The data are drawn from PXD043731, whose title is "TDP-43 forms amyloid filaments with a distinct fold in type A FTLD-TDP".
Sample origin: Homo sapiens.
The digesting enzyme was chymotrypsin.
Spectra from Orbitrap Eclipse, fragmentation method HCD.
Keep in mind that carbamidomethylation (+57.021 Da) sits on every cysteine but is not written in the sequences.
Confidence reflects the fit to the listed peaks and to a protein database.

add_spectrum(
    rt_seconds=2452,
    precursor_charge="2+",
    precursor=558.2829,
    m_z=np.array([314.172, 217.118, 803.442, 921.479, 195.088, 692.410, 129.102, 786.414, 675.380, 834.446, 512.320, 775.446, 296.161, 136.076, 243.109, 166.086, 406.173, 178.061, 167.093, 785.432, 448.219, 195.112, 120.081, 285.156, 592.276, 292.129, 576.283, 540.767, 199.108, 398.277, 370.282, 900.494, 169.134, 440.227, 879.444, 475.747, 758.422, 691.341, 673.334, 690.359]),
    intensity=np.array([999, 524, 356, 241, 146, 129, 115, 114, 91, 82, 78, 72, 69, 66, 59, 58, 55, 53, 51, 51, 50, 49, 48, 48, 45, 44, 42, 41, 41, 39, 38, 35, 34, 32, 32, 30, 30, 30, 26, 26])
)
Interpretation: GHSADRLAAAF (80%)
Measured neutral mass: 1114.551 Da
Ions assigned:
  921.479 y9
  195.088 b2
  834.446 y8
  166.086 y1
  167.093 a2
  120.081 imm(F)
  440.227 b9^2
  879.444 b9
  475.747 b10^2